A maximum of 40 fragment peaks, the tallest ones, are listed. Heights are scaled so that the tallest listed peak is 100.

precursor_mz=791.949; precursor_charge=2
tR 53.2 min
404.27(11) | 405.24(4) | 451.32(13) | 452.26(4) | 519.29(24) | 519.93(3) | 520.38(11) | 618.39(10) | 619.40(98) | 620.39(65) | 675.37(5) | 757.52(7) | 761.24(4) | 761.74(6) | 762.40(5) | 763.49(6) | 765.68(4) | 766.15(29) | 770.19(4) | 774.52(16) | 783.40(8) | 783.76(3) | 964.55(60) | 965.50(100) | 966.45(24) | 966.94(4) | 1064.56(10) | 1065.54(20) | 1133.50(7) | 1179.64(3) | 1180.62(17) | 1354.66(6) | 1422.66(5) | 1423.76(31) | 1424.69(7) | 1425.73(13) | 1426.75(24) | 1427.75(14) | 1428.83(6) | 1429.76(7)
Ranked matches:
- [+304.2071]-VDVGSSDPAK[+304.2071] (prob. 99%)
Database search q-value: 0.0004
Observed mass: 1581.883 Da
Marked peaks:
| m/z | ion |
|---|---|
| 404.27 | b1 |
| 405.24 | b1 isotope |
| 451.32 | y1 |
| 452.26 | y1 isotope |
| 519.29 | b2 |
| 618.39 | b3 |
| 619.40 | y3 |
| 675.37 | b4 |
| 762.40 | b5 |
| 964.55 | b7 |
| 965.50 | y7 |
| 966.45 | y7 isotope |
| 1064.56 | y8 |
| 1179.64 | y9 |

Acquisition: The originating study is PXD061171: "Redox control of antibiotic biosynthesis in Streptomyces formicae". The sample was sourced from Streptomyces formicae. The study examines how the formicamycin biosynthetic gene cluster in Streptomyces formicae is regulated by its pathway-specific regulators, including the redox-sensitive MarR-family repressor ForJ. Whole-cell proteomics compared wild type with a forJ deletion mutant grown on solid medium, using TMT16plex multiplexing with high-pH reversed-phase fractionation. The protein sample was treated with trypsin for digestion. Which instrument and fragmentation? Orbitrap Eclipse and CID. Expect fragment mass errors of up to 0.5 m/z.